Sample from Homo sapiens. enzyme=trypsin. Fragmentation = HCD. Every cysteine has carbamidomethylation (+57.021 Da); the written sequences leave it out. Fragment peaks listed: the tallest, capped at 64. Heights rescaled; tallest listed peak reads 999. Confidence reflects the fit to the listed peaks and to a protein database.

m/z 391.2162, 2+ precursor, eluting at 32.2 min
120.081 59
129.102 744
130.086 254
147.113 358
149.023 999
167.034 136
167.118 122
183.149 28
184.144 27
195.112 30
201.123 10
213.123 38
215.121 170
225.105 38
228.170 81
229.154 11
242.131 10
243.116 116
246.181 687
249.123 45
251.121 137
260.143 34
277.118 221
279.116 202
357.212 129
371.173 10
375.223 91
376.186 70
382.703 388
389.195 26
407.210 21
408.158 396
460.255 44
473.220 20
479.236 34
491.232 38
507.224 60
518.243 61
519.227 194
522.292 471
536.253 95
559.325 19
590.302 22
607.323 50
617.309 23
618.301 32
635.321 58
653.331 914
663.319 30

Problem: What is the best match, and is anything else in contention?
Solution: KMFEVK
Match confidence: confident, 99%

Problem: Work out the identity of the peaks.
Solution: 653.331 y5, 129.102 y1-18, 246.181 y2, 522.292 y4, 408.158 internal MFE, 382.703 prec-17^2, 147.113 y1, 130.086 y1-17, 277.118 internal FE, 279.116 internal MF, 519.227 b4-17, 251.121 internal MF-28, 357.212 y3-18, 243.116 b2-17, 536.253 b4, 375.223 y3, 228.170 y2-18, 376.186 internal FEV, 518.243 b4-18, 507.224 internal MFEV, 120.081 imm. F, 635.321 b5, 607.323 a5, 249.123 internal FE-28, 260.143 b2, 389.195 b3-18, 617.309 b5-18, 407.210 b3, 229.154 y2-17, 242.131 b2-18

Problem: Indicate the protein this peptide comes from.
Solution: Coiled-coil domain-containing protein 134 (CCDC134, Q9H6E4), residues 37 to 42.

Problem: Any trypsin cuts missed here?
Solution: Count: 1. Location: after K1.

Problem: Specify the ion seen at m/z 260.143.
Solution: Assignment for m/z 260.143: b2, i.e. the first 2 residues (KM), charge 1+.